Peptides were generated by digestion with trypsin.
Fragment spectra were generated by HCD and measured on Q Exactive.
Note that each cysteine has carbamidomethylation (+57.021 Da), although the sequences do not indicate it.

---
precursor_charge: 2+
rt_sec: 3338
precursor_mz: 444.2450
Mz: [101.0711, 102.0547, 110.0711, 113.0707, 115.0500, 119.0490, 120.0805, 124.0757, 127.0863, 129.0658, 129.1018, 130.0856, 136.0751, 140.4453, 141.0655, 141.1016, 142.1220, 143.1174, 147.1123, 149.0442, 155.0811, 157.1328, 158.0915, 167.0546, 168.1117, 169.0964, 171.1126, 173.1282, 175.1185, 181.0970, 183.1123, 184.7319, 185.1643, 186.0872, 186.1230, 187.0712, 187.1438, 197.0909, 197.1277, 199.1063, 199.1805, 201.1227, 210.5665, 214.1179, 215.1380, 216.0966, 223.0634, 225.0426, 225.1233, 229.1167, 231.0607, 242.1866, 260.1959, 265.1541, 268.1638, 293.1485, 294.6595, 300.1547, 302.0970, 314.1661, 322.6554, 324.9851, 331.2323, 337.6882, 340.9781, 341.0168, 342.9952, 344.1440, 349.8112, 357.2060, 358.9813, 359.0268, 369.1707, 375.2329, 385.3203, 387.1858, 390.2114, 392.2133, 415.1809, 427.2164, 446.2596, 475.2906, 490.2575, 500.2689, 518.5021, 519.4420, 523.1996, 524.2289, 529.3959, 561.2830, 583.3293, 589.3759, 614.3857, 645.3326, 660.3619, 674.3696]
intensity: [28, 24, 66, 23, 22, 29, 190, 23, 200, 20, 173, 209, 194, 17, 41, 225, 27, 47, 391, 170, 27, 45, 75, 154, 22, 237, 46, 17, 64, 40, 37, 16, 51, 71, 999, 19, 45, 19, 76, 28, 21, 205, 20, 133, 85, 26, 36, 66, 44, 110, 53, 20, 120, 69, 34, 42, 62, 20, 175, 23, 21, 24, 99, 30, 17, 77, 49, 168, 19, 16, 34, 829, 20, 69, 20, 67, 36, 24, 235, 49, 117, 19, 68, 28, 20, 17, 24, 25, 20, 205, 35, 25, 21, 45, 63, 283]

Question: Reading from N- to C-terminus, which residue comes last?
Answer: K, that is, lysine.

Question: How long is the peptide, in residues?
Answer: Length: 8 residues.

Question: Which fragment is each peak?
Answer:
147.1123 → y1
260.1959 → y2
331.2323 → y3
446.2596 → y4
561.2830 → y5
674.3696 → y6
337.6882 → y6²⁺
214.1179 → b2
129.1018 → y1-H2O
130.0856 → y1-NH3
242.1866 → y2-H2O
197.0909 → b2-NH3
186.1230 → a2
300.1547 → internal DAI
302.0970 → internal DDA
344.1440 → internal IDD
415.1809 → internal IDDA

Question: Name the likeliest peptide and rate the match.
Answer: NVIDDAIK - confident

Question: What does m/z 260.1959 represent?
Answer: The annotation at m/z 260.1959 is y2, which stands for the last 2 residues (IK), charge 1+.